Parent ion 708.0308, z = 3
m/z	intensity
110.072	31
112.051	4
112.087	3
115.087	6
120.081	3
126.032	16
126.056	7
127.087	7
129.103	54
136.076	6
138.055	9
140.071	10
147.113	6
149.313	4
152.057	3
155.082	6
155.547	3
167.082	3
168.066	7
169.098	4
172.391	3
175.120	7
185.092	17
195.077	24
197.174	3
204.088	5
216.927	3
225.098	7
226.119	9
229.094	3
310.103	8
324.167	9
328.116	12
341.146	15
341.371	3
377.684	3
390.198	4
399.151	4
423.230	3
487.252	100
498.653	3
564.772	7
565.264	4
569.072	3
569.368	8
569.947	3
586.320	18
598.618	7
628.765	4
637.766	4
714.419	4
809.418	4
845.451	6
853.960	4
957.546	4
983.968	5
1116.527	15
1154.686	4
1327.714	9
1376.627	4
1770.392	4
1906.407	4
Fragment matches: 110.072 Imm-H, 129.103 y1-H2O, 147.113 y1, 324.167 int. VSH, 328.116 b3-H2O, 341.146 int. PQD, 390.198 y3, 399.151 b4-H2O, 487.252 y4, 586.320 y5, 714.419 y6, 809.418 b15-H2O++, 1154.686 y10
Suggested sequence: ETDANNVSHVVEIKVPQDK, probability 90%
Theoretical neutral mass: 2121.0702 Da
Mass error: +0.2 ppm
Share of listed intensity explained: 47%
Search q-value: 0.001
Protein match: Tox-ART-HYD1 domain-containing protein (A0A913WTC1)
Protein positions: 68-86
Neutral mass: 2121.071 Da

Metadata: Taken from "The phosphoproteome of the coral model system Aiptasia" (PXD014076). Organism(s): Exaiptasia diaphana. Conditions of this sample: material: whole anemones; extract: TiO2 phosphopeptide enrichment after high pH fractionation. Proteolytic enzyme: trypsin. Multiply charged fragments may be listed at their singly charged m/z, since the data were charge-deconvoluted.